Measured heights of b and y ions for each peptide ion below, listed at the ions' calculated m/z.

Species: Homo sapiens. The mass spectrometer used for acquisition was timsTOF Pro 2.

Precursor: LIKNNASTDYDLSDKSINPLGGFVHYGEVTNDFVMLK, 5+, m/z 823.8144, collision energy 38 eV
<pre>
peak_mz: 260.197 | ab: 702 | assignment: y(2)+
peak_mz: 391.237 | ab: 314 | assignment: y(3)+
peak_mz: 469.313 | ab: 188 | assignment: b(4)+
peak_mz: 484.250 | ab: 685 | assignment: y(8)++
peak_mz: 490.306 | ab: 257 | assignment: y(4)+
peak_mz: 560.785 | ab: 639 | assignment: b(10)++
peak_mz: 583.356 | ab: 508 | assignment: b(5)+
peak_mz: 618.299 | ab: 999 | assignment: b(11)++
peak_mz: 637.374 | ab: 480 | assignment: y(5)+
peak_mz: 654.393 | ab: 103 | assignment: b(6)+
peak_mz: 708.347 | ab: 297 | assignment: y(12)++
peak_mz: 741.425 | ab: 434 | assignment: b(7)+
peak_mz: 752.401 | ab: 211 | assignment: y(6)+
peak_mz: 776.877 | ab: 422 | assignment: y(13)++
peak_mz: 839.918 | ab: 354 | assignment: b(15)++
peak_mz: 842.473 | ab: 274 | assignment: b(8)+
peak_mz: 866.444 | ab: 428 | assignment: y(7)+
peak_mz: 883.434 | ab: 342 | assignment: b(16)++
peak_mz: 928.456 | ab: 554 | assignment: y(16)++
peak_mz: 939.976 | ab: 388 | assignment: b(17)++
peak_mz: 956.967 | ab: 685 | assignment: y(17)++
peak_mz: 957.500 | ab: 263 | assignment: b(9)+
peak_mz: 967.492 | ab: 143 | assignment: y(8)+
peak_mz: 996.997 | ab: 805 | assignment: b(18)++
peak_mz: 1062.035 | ab: 308 | assignment: y(19)++
peak_mz: 1066.560 | ab: 171 | assignment: y(9)+
peak_mz: 1102.066 | ab: 160 | assignment: b(20)++
peak_mz: 1120.563 | ab: 325 | assignment: b(10)+
peak_mz: 1195.603 | ab: 183 | assignment: y(10)+
peak_mz: 1235.590 | ab: 291 | assignment: b(11)+
peak_mz: 1252.624 | ab: 120 | assignment: y(11)+
peak_mz: 1415.688 | ab: 485 | assignment: y(12)+
</pre>

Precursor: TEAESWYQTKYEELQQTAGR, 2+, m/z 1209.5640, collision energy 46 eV
<pre>
peak_mz: 532.284 | ab: 397 | assignment: y(5)+
peak_mz: 660.342 | ab: 730 | assignment: y(6)+
peak_mz: 773.426 | ab: 768 | assignment: y(7)+
peak_mz: 867.352 | ab: 999 | assignment: b(7)+
peak_mz: 1031.512 | ab: 307 | assignment: y(9)+
peak_mz: 1096.458 | ab: 743 | assignment: b(9)+
peak_mz: 1322.670 | ab: 922 | assignment: y(11)+
</pre>

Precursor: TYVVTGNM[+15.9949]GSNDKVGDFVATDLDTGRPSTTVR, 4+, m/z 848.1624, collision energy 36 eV
<pre>
peak_mz: 265.118 | ab: 647 | assignment: b(2)+
peak_mz: 364.187 | ab: 704 | assignment: b(3)+
peak_mz: 564.303 | ab: 715 | assignment: b(5)+
peak_mz: 745.384 | ab: 999 | assignment: y(14)++
peak_mz: 770.359 | ab: 114 | assignment: b(15)++
peak_mz: 794.918 | ab: 863 | assignment: y(15)++
peak_mz: 868.452 | ab: 534 | assignment: y(16)++
peak_mz: 882.403 | ab: 307 | assignment: b(8)+
peak_mz: 1004.011 | ab: 409 | assignment: y(19)++
peak_mz: 1226.109 | ab: 511 | assignment: y(23)++
peak_mz: 1254.620 | ab: 647 | assignment: y(24)++
</pre>

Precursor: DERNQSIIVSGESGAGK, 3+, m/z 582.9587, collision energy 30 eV
<pre>
peak_mz: 332.193 | ab: 108 | assignment: y(4)+
peak_mz: 365.659 | ab: 245 | assignment: b(6)++
peak_mz: 419.225 | ab: 316 | assignment: y(5)+
peak_mz: 515.221 | ab: 181 | assignment: b(4)+
peak_mz: 548.267 | ab: 89 | assignment: y(6)+
peak_mz: 605.289 | ab: 513 | assignment: y(7)+
peak_mz: 643.279 | ab: 119 | assignment: b(5)+
peak_mz: 664.826 | ab: 66 | assignment: b(12)++
peak_mz: 692.321 | ab: 999 | assignment: y(8)+
peak_mz: 730.311 | ab: 504 | assignment: b(6)+
peak_mz: 791.389 | ab: 280 | assignment: y(9)+
peak_mz: 816.421 | ab: 105 | assignment: y(16)++
peak_mz: 843.396 | ab: 594 | assignment: b(7)+
peak_mz: 904.473 | ab: 373 | assignment: y(10)+
peak_mz: 956.480 | ab: 431 | assignment: b(8)+
peak_mz: 1017.557 | ab: 165 | assignment: y(11)+
peak_mz: 1055.548 | ab: 158 | assignment: b(9)+
peak_mz: 1104.589 | ab: 44 | assignment: y(12)+
peak_mz: 1142.580 | ab: 234 | assignment: b(10)+
</pre>

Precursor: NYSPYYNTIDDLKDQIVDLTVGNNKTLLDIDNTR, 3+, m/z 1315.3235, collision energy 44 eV
<pre>
peak_mz: 462.198 | ab: 769 | assignment: b(4)+
peak_mz: 618.321 | ab: 649 | assignment: y(5)+
peak_mz: 625.262 | ab: 539 | assignment: b(5)+
peak_mz: 733.348 | ab: 490 | assignment: y(6)+
peak_mz: 788.325 | ab: 999 | assignment: b(6)+
peak_mz: 837.444 | ab: 979 | assignment: y(15)++
peak_mz: 846.432 | ab: 460 | assignment: y(7)+
peak_mz: 893.987 | ab: 649 | assignment: y(16)++
peak_mz: 951.500 | ab: 549 | assignment: y(17)++
peak_mz: 1057.576 | ab: 460 | assignment: y(19)++
peak_mz: 1299.708 | ab: 669 | assignment: y(23)++
peak_mz: 1346.554 | ab: 460 | assignment: b(11)+
</pre>

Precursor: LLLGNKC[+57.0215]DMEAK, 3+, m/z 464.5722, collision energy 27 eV
<pre>
peak_mz: 441.196 | ab: 967 | assignment: y(7)++
peak_mz: 478.233 | ab: 216 | assignment: y(4)+
peak_mz: 526.729 | ab: 903 | assignment: y(9)++
peak_mz: 583.271 | ab: 831 | assignment: y(10)++
peak_mz: 593.260 | ab: 416 | assignment: y(5)+
peak_mz: 639.813 | ab: 616 | assignment: y(11)++
peak_mz: 753.291 | ab: 999 | assignment: y(6)+
peak_mz: 881.386 | ab: 400 | assignment: y(7)+
peak_mz: 995.428 | ab: 408 | assignment: y(8)+
peak_mz: 1052.450 | ab: 679 | assignment: y(9)+
peak_mz: 1165.534 | ab: 424 | assignment: y(10)+
</pre>

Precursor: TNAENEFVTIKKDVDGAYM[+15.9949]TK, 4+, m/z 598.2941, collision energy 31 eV
<pre>
peak_mz: 395.196 | ab: 999 | assignment: y(3)+
peak_mz: 530.221 | ab: 398 | assignment: b(5)+
peak_mz: 558.259 | ab: 417 | assignment: y(4)+
peak_mz: 572.271 | ab: 303 | assignment: y(10)++
peak_mz: 624.317 | ab: 816 | assignment: b(11)++
peak_mz: 636.319 | ab: 645 | assignment: y(11)++
peak_mz: 659.263 | ab: 398 | assignment: b(6)+
peak_mz: 686.318 | ab: 582 | assignment: y(6)+
peak_mz: 743.385 | ab: 398 | assignment: y(13)++
peak_mz: 792.919 | ab: 721 | assignment: y(14)++
peak_mz: 801.345 | ab: 449 | assignment: y(7)+
peak_mz: 866.453 | ab: 303 | assignment: y(15)++
peak_mz: 900.413 | ab: 335 | assignment: y(8)+
peak_mz: 930.974 | ab: 341 | assignment: y(16)++
peak_mz: 987.996 | ab: 752 | assignment: y(17)++
peak_mz: 1015.440 | ab: 303 | assignment: y(9)+
peak_mz: 1052.517 | ab: 443 | assignment: y(18)++
</pre>

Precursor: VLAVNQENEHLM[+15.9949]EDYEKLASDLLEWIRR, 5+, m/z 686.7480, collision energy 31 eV
<pre>
peak_mz: 284.197 | ab: 813 | assignment: b(3)+
peak_mz: 594.330 | ab: 883 | assignment: y(9)++
peak_mz: 624.323 | ab: 999 | assignment: b(11)++
peak_mz: 629.849 | ab: 875 | assignment: y(10)++
peak_mz: 630.383 | ab: 341 | assignment: y(4)+
peak_mz: 686.391 | ab: 813 | assignment: y(11)++
peak_mz: 896.491 | ab: 619 | assignment: y(14)++
peak_mz: 1018.526 | ab: 743 | assignment: y(16)++
peak_mz: 1148.586 | ab: 333 | assignment: y(18)++
peak_mz: 1217.115 | ab: 441 | assignment: y(19)++
peak_mz: 1371.774 | ab: 457 | assignment: y(11)+
</pre>

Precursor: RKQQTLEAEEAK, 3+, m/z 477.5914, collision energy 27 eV
<pre>
peak_mz: 218.150 | ab: 325 | assignment: y(2)+
peak_mz: 285.203 | ab: 260 | assignment: b(2)+
peak_mz: 321.688 | ab: 553 | assignment: b(5)++
peak_mz: 347.193 | ab: 999 | assignment: y(3)+
peak_mz: 378.230 | ab: 325 | assignment: b(6)++
peak_mz: 413.262 | ab: 795 | assignment: b(3)+
peak_mz: 442.751 | ab: 558 | assignment: b(7)++
peak_mz: 476.235 | ab: 697 | assignment: y(4)+
peak_mz: 478.270 | ab: 474 | assignment: b(8)++
peak_mz: 541.320 | ab: 562 | assignment: b(4)+
peak_mz: 542.791 | ab: 302 | assignment: b(9)++
peak_mz: 547.272 | ab: 688 | assignment: y(5)+
peak_mz: 607.312 | ab: 437 | assignment: b(10)++
peak_mz: 642.368 | ab: 483 | assignment: b(5)+
peak_mz: 676.315 | ab: 966 | assignment: y(6)+
peak_mz: 755.452 | ab: 311 | assignment: b(6)+
peak_mz: 789.399 | ab: 297 | assignment: y(7)+
peak_mz: 884.495 | ab: 158 | assignment: b(7)+
peak_mz: 890.447 | ab: 223 | assignment: y(8)+
peak_mz: 955.532 | ab: 181 | assignment: b(8)+
peak_mz: 1084.575 | ab: 93 | assignment: b(9)+
</pre>

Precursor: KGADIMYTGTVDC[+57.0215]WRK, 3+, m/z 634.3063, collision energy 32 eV
<pre>
peak_mz: 303.214 | ab: 461 | assignment: y(2)+
peak_mz: 308.660 | ab: 242 | assignment: b(6)++
peak_mz: 325.166 | ab: 296 | assignment: y(4)++
peak_mz: 372.188 | ab: 103 | assignment: b(4)+
peak_mz: 382.679 | ab: 405 | assignment: y(5)++
peak_mz: 432.213 | ab: 204 | assignment: y(6)++
peak_mz: 440.715 | ab: 293 | assignment: b(8)++
peak_mz: 482.737 | ab: 343 | assignment: y(7)++
peak_mz: 485.272 | ab: 151 | assignment: b(5)+
peak_mz: 489.293 | ab: 165 | assignment: y(3)+
peak_mz: 511.248 | ab: 130 | assignment: y(8)++
peak_mz: 561.772 | ab: 340 | assignment: y(9)++
peak_mz: 616.312 | ab: 677 | assignment: b(6)+
peak_mz: 643.303 | ab: 195 | assignment: y(10)++
peak_mz: 649.324 | ab: 355 | assignment: y(4)+
peak_mz: 708.824 | ab: 157 | assignment: y(11)++
peak_mz: 764.351 | ab: 999 | assignment: y(5)+
peak_mz: 765.366 | ab: 171 | assignment: y(12)++
peak_mz: 779.376 | ab: 349 | assignment: b(7)+
peak_mz: 858.398 | ab: 254 | assignment: y(14)++
peak_mz: 863.419 | ab: 346 | assignment: y(6)+
peak_mz: 877.903 | ab: 201 | assignment: b(15)++
peak_mz: 880.423 | ab: 168 | assignment: b(8)+
peak_mz: 886.908 | ab: 186 | assignment: y(15)++
peak_mz: 937.445 | ab: 210 | assignment: b(9)+
peak_mz: 964.467 | ab: 112 | assignment: y(7)+
peak_mz: 1021.488 | ab: 74 | assignment: y(8)+
peak_mz: 1038.492 | ab: 408 | assignment: b(10)+
peak_mz: 1122.536 | ab: 148 | assignment: y(9)+
peak_mz: 1137.561 | ab: 32 | assignment: b(11)+
peak_mz: 1252.588 | ab: 177 | assignment: b(12)+
peak_mz: 1285.599 | ab: 180 | assignment: y(10)+
peak_mz: 1416.640 | ab: 92 | assignment: y(11)+
</pre>

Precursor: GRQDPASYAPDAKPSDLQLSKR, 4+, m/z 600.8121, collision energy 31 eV
<pre>
peak_mz: 390.246 | ab: 764 | assignment: y(3)+
peak_mz: 438.204 | ab: 558 | assignment: b(8)++
peak_mz: 457.215 | ab: 607 | assignment: b(4)+
peak_mz: 503.330 | ab: 401 | assignment: y(4)+
peak_mz: 554.268 | ab: 529 | assignment: b(5)+
peak_mz: 621.862 | ab: 999 | assignment: y(11)++
peak_mz: 625.305 | ab: 578 | assignment: b(6)+
peak_mz: 712.337 | ab: 539 | assignment: b(7)+
peak_mz: 727.902 | ab: 441 | assignment: y(13)++
peak_mz: 844.952 | ab: 862 | assignment: y(15)++
peak_mz: 875.401 | ab: 196 | assignment: b(8)+
peak_mz: 888.468 | ab: 108 | assignment: y(16)++
peak_mz: 946.438 | ab: 274 | assignment: b(9)+
peak_mz: 946.532 | ab: 333 | assignment: y(8)+
peak_mz: 1043.584 | ab: 607 | assignment: y(9)+
</pre>

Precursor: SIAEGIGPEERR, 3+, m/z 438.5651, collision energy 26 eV
<pre>
peak_mz: 272.160 | ab: 92 | assignment: b(3)+
peak_mz: 331.220 | ab: 130 | assignment: y(2)+
peak_mz: 343.683 | ab: 238 | assignment: y(5)++
peak_mz: 372.193 | ab: 410 | assignment: y(6)++
peak_mz: 428.735 | ab: 137 | assignment: y(7)++
peak_mz: 457.246 | ab: 476 | assignment: y(8)++
peak_mz: 460.263 | ab: 99 | assignment: y(3)+
peak_mz: 521.767 | ab: 323 | assignment: y(9)++
peak_mz: 557.286 | ab: 999 | assignment: y(10)++
peak_mz: 571.309 | ab: 153 | assignment: b(6)+
peak_mz: 613.828 | ab: 217 | assignment: y(11)++
peak_mz: 686.358 | ab: 120 | assignment: y(5)+
peak_mz: 743.379 | ab: 155 | assignment: y(6)+
peak_mz: 913.485 | ab: 113 | assignment: y(8)+
</pre>